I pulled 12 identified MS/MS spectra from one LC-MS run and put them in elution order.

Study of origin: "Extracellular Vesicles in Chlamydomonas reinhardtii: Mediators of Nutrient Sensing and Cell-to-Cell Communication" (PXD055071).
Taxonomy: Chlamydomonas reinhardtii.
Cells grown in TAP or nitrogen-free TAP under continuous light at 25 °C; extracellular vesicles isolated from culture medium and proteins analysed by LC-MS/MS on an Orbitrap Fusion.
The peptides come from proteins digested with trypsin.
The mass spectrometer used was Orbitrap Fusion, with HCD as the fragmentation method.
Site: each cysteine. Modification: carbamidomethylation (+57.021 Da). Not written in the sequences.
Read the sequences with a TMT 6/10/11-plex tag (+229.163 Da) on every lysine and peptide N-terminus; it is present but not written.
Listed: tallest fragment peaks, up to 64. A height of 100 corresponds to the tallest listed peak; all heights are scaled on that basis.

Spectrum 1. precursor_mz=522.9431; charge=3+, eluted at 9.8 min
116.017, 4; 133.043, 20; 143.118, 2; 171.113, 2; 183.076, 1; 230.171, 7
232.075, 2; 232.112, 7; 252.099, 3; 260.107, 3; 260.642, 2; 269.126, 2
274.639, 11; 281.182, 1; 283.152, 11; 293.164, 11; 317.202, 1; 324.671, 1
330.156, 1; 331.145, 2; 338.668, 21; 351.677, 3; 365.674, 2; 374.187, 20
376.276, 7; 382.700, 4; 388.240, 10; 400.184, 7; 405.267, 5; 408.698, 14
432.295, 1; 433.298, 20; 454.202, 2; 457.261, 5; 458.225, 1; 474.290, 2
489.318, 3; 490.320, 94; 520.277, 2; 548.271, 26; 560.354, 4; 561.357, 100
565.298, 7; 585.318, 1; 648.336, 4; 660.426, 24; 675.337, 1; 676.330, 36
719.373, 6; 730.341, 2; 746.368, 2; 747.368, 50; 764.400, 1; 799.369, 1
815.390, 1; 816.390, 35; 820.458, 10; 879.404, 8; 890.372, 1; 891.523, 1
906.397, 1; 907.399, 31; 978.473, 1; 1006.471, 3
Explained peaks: 133.043 (imm C(cam)), 143.118 (int(VA-CO)), 171.113 (int(VA)), 230.171 (intact tag), 232.075 (int(AC)), 232.112 (int(CV-CO)), 260.107 (int(CV)), 281.182 (y4^2), 317.202 (b1), 331.145 (int(ACV)), 376.276 (y1), 388.240 (b2), 433.298 (y2), 490.320 (y3), 520.277 (a3), 548.271 (b3), 561.357 (y4), 648.336 (a4), 660.426 (y5), 676.330 (b4), 719.373 (a5), 730.341 (b5-NH3), 747.368 (b5), 820.458 (y6), 879.404 (a6), 890.372 (b6-NH3), 907.399 (b6), 978.473 (a7), 1006.471 (b7)
Candidate peptides:
1. SACQACVAGGK: 99%
Intensity explained: 71%

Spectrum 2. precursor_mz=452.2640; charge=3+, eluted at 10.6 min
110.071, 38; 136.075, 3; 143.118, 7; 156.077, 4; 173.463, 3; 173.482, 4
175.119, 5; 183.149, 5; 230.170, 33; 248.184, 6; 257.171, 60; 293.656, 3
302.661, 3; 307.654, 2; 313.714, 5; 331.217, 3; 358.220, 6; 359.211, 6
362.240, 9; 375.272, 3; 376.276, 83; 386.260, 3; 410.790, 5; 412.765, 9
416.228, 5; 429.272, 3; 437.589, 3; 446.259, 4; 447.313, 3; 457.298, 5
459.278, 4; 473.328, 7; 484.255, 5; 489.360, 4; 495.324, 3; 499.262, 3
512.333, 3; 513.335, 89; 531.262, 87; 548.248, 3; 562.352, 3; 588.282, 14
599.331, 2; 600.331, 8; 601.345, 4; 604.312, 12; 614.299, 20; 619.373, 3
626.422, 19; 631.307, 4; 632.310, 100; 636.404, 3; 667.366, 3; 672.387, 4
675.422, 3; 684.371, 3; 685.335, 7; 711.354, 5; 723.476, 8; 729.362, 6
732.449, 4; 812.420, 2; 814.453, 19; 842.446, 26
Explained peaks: 110.071 (imm H), 230.170 (intact tag), 257.171 (y2^2), 313.714 (y3^2), 331.217 (a1), 359.211 (b1), 362.240 (y4^2), 376.276 (y1), 412.765 (y5^2), 446.259 (precursor-H2O^3), 495.324 (y2-H2O), 513.335 (y2), 531.262 (b3), 604.312 (a4), 614.299 (b4-H2O), 626.422 (y3), 632.310 (b4), 711.354 (b5-H2O), 723.476 (y4), 729.362 (b5), 814.453 (a6), 842.446 (b6)
Candidate peptides:
1. EGDTPLHK: 99%
Intensity explained: 78%

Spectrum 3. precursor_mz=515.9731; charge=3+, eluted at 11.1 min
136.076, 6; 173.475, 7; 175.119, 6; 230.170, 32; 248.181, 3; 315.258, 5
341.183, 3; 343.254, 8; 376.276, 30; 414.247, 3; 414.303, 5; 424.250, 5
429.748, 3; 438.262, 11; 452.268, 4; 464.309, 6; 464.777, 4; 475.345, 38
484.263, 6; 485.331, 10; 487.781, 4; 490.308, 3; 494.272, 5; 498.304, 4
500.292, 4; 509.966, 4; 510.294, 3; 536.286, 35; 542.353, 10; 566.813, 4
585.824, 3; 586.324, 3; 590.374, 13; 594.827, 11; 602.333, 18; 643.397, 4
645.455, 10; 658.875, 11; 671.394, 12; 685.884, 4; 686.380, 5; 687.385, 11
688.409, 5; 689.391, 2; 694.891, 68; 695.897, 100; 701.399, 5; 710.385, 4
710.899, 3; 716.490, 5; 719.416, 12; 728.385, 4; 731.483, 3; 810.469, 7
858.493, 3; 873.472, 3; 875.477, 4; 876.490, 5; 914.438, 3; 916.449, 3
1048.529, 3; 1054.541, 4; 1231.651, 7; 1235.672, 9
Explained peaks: 230.170 (intact tag), 315.258 (a1), 343.254 (b1), 376.276 (y1), 414.247 (b6^2), 429.748 (y5-NH3^2), 438.262 (y5^2), 475.345 (y2), 485.331 (b3), 494.272 (y6-NH3^2), 509.966 (precursor-H2O^3), 510.294 (precursor-NH3^3), 536.286 (b8^2), 542.353 (b4), 566.813 (y8^2), 585.824 (b9^2), 586.324 (b9^2 isotope), 590.374 (y3), 602.333 (y9^2), 643.397 (a5), 671.394 (b5), 701.399 (y4-H2O), 719.416 (y4), 810.469 (b6-NH3), 858.493 (y5-NH3), 1054.541 (b8-NH3)
Candidate peptides:
1. IAAGEREDVK: 99%
Intensity explained: 45%

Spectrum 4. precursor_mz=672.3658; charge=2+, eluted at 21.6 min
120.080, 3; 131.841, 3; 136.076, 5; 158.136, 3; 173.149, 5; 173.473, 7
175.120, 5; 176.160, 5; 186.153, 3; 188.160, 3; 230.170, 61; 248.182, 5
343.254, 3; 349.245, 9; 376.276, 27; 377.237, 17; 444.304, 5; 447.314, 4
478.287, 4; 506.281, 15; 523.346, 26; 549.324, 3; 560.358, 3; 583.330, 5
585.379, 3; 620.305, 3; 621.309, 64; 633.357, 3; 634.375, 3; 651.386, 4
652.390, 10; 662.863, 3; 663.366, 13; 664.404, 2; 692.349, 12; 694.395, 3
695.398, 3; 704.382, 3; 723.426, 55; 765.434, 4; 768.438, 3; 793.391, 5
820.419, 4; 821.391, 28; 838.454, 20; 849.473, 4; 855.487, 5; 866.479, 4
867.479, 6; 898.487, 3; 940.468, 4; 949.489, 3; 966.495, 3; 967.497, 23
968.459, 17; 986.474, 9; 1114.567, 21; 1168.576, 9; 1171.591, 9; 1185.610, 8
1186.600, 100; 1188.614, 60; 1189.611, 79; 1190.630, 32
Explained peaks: 120.080 (imm F), 230.170 (intact tag), 349.245 (a1), 376.276 (y1), 377.237 (b1), 478.287 (a2), 506.281 (b2), 523.346 (y2), 621.309 (b3), 634.375 (y3-H2O), 652.390 (y3), 663.366 (precursor-H2O^2), 692.349 (b4), 723.426 (y4), 793.391 (a5), 821.391 (b5), 838.454 (y5), 940.468 (a6), 949.489 (y6-H2O), 967.497 (y6), 968.459 (b6)
Candidate peptides:
1. FEDAEFK: 99%
Intensity explained: 48%

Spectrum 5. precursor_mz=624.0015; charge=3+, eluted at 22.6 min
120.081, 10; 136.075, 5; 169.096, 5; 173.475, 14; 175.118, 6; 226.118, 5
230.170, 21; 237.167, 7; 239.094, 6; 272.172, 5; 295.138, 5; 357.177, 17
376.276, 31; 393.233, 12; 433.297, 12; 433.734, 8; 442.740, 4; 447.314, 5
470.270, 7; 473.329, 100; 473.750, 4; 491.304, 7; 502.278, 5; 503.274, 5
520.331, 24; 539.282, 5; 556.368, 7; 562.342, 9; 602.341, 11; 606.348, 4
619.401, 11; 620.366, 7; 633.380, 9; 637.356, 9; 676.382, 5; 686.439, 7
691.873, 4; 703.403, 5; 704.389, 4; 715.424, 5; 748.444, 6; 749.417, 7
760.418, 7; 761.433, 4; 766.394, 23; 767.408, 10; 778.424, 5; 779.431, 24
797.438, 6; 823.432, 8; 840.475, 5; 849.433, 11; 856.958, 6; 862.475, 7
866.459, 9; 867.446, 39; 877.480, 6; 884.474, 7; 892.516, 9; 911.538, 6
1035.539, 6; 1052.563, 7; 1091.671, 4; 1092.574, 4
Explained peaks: 120.081 (imm F), 136.075 (imm Y), 169.096 (int(PA)), 226.118 (int(PAG)), 230.170 (intact tag), 237.167 (y2^2), 376.276 (y1), 393.233 (b1), 473.329 (y2), 502.278 (y8^2), 556.368 (y3-CH4SO), 620.366 (y3), 637.356 (b3), 760.418 (y5-H2O), 766.394 (b4), 778.424 (y5), 849.433 (b5-H2O), 867.446 (b5), 1035.539 (b7), 1092.574 (b8)
Candidate peptides:
1. YPFETPAGSAM(ox)PK: 99%
Intensity explained: 49%

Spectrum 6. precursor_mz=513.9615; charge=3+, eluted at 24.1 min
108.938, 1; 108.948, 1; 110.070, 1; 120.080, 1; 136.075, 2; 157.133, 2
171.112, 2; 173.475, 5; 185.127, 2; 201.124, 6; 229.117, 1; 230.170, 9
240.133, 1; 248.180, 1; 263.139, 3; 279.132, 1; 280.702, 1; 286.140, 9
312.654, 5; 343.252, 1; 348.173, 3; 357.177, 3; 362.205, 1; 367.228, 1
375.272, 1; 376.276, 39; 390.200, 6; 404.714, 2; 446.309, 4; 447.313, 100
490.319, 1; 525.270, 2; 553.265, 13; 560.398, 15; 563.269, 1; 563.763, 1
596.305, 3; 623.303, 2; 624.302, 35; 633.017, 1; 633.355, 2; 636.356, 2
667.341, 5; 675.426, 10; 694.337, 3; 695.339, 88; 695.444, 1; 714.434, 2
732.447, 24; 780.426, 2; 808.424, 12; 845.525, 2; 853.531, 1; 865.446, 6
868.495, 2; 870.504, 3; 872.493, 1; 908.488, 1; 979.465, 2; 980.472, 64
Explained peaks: 136.075 (imm Y), 157.133 (int(AL-CO)), 171.112 (int(LG)), 185.127 (int(AL)), 201.124 (int(DI-CO)), 229.117 (int(DI)), 230.170 (intact tag), 280.702 (y3^2), 286.140 (int(LGD)), 357.177 (int(ALGD)), 362.205 (a1), 376.276 (y1), 390.200 (b1), 447.313 (y2), 525.270 (a2), 553.265 (b2), 560.398 (y3), 596.305 (a3), 624.302 (b3), 667.341 (a4), 675.426 (y4), 695.339 (b4), 714.434 (y5-H2O), 732.447 (y5), 780.426 (a5), 808.424 (b5), 845.525 (y6), 865.446 (b6), 980.472 (b7)
Candidate peptides:
1. CYAALGDIAK: 99%
Intensity explained: 89%

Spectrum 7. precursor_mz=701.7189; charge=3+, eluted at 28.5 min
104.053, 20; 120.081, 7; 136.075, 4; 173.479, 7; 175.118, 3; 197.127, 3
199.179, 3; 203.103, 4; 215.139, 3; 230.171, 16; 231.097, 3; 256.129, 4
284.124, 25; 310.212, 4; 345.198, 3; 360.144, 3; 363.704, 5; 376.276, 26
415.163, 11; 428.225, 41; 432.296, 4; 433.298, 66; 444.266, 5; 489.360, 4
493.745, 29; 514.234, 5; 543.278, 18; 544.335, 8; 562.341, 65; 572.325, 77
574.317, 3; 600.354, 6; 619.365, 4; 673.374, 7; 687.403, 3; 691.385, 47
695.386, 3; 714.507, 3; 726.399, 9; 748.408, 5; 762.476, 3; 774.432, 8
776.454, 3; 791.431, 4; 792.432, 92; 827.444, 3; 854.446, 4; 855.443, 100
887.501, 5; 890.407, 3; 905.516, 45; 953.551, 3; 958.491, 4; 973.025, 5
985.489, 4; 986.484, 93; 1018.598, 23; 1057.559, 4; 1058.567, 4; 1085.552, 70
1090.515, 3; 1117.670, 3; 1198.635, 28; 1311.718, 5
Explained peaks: 104.053 (imm M), 197.127 (int(IT-H2O)), 203.103 (int(TE-CO)), 215.139 (int(IT)), 230.171 (intact tag), 231.097 (int(TE)), 284.124 (int(PGE)), 345.198 (b1), 360.144 (int(TEE)), 376.276 (y1), 415.163 (int(PGEM)), 433.298 (y2), 444.266 (b2), 514.234 (int(PGEMV)), 544.335 (a3), 562.341 (y3), 572.325 (b3), 673.374 (y4-H2O), 691.385 (y4), 726.399 (b5), 792.432 (y5), 827.444 (a6), 855.443 (b6), 887.501 (y6-H2O), 905.516 (y6), 958.491 (a7), 986.484 (b7), 1018.598 (y7), 1057.559 (a8), 1058.567 (a8 isotope), 1085.552 (b8), 1117.670 (y8), 1198.635 (b9), 1311.718 (b10)
Candidate peptides:
1. DVQPGEMVIITEEGK: 99%
Intensity explained: 81%

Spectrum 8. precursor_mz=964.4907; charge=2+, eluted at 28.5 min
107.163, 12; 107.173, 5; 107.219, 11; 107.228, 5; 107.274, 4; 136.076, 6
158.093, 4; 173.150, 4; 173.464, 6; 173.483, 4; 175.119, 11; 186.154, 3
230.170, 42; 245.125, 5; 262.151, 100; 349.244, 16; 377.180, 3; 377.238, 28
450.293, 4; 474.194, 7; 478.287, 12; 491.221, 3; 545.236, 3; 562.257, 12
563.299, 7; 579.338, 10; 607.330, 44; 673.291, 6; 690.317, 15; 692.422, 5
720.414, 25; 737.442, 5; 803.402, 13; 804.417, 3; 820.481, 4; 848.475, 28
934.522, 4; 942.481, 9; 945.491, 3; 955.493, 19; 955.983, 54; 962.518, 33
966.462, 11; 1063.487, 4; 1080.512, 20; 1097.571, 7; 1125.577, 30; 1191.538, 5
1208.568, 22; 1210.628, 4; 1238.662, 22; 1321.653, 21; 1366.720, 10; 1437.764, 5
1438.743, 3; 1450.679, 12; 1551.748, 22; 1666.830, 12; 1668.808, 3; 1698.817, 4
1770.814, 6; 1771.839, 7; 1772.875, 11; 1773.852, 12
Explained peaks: 136.076 (imm Y), 158.093 (y1-NH3), 175.119 (y1), 230.170 (intact tag), 245.125 (y2-NH3), 262.151 (y2), 349.244 (a1), 377.180 (y3), 377.238 (b1), 450.293 (a2), 474.194 (y4-NH3), 478.287 (b2), 491.221 (y4), 545.236 (y5-NH3), 562.257 (y5), 579.338 (a3), 607.330 (b3), 673.291 (y6-NH3), 690.317 (y6), 692.422 (a4), 720.414 (b4), 803.402 (y7), 820.481 (a5), 848.475 (b5), 934.522 (a6), 945.491 (b6-NH3), 955.493 (precursor-H2O^2), 955.983 (precursor-NH3^2), 962.518 (b6), 966.462 (y8), 1063.487 (y9-NH3), 1080.512 (y9), 1125.577 (b7), 1191.538 (y10-NH3), 1208.568 (y10), 1238.662 (b8), 1321.653 (y11), 1366.720 (b9), 1437.764 (b10), 1450.679 (y12), 1551.748 (y13), 1666.830 (b12)
Candidate peptides:
1. FTELQNYIQANDSR: 99%
Intensity explained: 84%

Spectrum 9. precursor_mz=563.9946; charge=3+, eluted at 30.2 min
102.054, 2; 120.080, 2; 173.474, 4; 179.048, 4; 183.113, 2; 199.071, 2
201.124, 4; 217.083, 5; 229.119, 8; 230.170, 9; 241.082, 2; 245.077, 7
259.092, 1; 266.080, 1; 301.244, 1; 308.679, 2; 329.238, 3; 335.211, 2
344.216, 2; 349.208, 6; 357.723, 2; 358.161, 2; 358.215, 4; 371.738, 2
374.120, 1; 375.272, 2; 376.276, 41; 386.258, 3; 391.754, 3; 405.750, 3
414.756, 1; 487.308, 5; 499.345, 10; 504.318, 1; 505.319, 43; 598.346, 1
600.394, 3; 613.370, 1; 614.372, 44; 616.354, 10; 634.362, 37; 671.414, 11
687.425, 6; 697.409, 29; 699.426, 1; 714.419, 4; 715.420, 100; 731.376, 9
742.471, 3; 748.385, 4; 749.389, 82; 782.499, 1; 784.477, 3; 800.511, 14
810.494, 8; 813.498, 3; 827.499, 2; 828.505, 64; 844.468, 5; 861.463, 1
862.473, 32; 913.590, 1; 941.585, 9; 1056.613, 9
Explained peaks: 102.054 (imm E), 199.071 (int(DT-H2O)), 201.124 (int(LD-CO)), 217.083 (int(DT)), 229.119 (int(LD)), 230.170 (intact tag), 241.082 (int(EE-H2O)), 245.077 (int(DE)), 259.092 (int(EE)), 301.244 (a1), 308.679 (y3-H2O^2), 329.238 (b1), 358.161 (int(LDE)), 374.120 (int(DEE)), 376.276 (y1), 386.258 (b2), 487.308 (y2-H2O), 499.345 (b3), 505.319 (y2), 614.372 (b4), 616.354 (y3-H2O), 634.362 (y3), 687.425 (a5), 697.409 (b5-H2O), 715.420 (b5), 731.376 (y4-H2O), 749.389 (y4), 800.511 (a6), 810.494 (b6-H2O), 828.505 (b6), 844.468 (y5-H2O), 862.473 (y5), 913.590 (a7), 941.585 (b7), 1056.613 (b8)
Candidate peptides:
1. VGLDTILDEEK: 99%
Intensity explained: 88%

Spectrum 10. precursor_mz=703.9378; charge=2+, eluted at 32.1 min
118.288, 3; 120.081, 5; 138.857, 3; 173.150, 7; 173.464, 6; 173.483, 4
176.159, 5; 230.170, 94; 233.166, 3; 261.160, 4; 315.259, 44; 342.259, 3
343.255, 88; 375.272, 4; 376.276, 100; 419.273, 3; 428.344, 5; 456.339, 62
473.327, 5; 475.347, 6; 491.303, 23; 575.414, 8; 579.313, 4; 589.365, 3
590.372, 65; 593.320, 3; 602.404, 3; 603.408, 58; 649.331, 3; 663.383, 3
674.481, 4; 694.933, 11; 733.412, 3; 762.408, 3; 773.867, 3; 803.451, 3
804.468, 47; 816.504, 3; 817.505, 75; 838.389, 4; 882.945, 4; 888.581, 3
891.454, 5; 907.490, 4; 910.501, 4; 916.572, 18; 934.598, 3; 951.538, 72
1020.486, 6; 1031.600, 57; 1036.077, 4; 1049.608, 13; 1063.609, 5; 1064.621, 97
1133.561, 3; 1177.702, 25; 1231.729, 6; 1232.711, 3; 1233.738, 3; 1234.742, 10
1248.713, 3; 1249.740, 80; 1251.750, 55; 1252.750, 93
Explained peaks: 120.081 (imm F), 230.170 (intact tag), 233.166 (int(LF-CO)), 261.160 (int(LF)), 315.259 (a1), 343.255 (b1), 376.276 (y1), 428.344 (a2), 456.339 (b2), 491.303 (y2), 575.414 (a3), 590.372 (y3), 603.408 (b3), 694.933 (precursor-H2O^2), 804.468 (y5), 817.505 (b5), 888.581 (a6), 916.572 (b6), 951.538 (y6), 1031.600 (b7), 1064.621 (y7)
Candidate peptides:
1. ILFVDVDK: 99%
Intensity explained: 69%

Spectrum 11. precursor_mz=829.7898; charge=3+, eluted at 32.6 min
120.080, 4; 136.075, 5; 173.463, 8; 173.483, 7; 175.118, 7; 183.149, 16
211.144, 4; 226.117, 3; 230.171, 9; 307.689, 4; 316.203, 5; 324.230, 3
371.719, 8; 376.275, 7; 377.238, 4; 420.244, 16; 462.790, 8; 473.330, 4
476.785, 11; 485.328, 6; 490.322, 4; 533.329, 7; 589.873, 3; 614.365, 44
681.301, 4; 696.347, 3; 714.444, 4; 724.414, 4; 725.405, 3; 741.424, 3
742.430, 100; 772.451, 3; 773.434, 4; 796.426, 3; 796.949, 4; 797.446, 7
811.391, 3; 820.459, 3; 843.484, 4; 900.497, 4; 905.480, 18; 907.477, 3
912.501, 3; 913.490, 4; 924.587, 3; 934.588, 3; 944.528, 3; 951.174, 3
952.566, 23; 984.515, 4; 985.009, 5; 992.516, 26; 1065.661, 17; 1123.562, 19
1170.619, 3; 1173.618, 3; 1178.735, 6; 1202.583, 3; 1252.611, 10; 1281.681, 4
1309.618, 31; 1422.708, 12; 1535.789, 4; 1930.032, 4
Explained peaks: 136.075 (imm Y), 175.118 (y1), 183.149 (int(PI-CO)), 211.144 (int(PI)), 226.117 (int(QP)), 230.171 (intact tag), 307.689 (y6^2), 324.230 (int(PIL)), 371.719 (y7^2), 485.328 (b3), 614.365 (b4), 724.414 (b5-H2O), 725.405 (b5-NH3), 742.430 (b5), 905.480 (y8), 952.566 (b7), 992.516 (y9), 1065.661 (b8), 1123.562 (y10), 1178.735 (b9), 1252.611 (y11), 1309.618 (y12), 1422.708 (y13), 1535.789 (y14)
Candidate peptides:
1. ALAEQPILLGEMSYQPTAAVR: 99%
Intensity explained: 67%

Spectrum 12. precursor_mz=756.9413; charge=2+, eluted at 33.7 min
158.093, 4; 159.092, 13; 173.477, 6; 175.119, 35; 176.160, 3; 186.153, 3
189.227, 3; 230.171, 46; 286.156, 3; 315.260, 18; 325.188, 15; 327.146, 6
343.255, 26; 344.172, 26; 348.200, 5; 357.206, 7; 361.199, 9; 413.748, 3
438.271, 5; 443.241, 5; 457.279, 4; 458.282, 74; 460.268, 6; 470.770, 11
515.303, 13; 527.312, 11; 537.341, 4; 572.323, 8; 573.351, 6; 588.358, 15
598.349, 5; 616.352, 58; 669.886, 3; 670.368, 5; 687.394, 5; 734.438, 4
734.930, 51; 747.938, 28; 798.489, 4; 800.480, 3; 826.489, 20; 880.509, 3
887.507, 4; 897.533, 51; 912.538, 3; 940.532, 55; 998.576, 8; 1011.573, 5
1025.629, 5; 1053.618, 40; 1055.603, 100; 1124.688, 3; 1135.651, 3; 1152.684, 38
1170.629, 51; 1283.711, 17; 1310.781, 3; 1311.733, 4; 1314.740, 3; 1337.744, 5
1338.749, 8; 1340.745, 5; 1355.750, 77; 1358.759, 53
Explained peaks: 158.093 (y1-NH3), 159.092 (imm W), 175.119 (y1), 230.171 (intact tag), 286.156 (int(VW)), 315.260 (a1), 325.188 (int(PLN)), 343.255 (b1), 344.172 (y2-NH3), 361.199 (y2), 438.271 (int(PLNL)), 443.241 (y3-NH3), 458.282 (b2), 460.268 (y3), 515.303 (b3), 537.341 (int(PLNLV)), 573.351 (y4), 588.358 (a4), 616.352 (b4), 670.368 (y5-NH3), 687.394 (y5), 747.938 (precursor-H2O^2), 798.489 (a6), 800.480 (y6), 826.489 (b6), 880.509 (y7-NH3), 897.533 (y7), 912.538 (a7), 940.532 (b7), 998.576 (y8), 1053.618 (b8), 1055.603 (y9), 1124.688 (a9), 1135.651 (b9-NH3), 1152.684 (b9), 1170.629 (y10)
Candidate peptides:
1. LDGTPLNLVWR: 99%
Intensity explained: 71%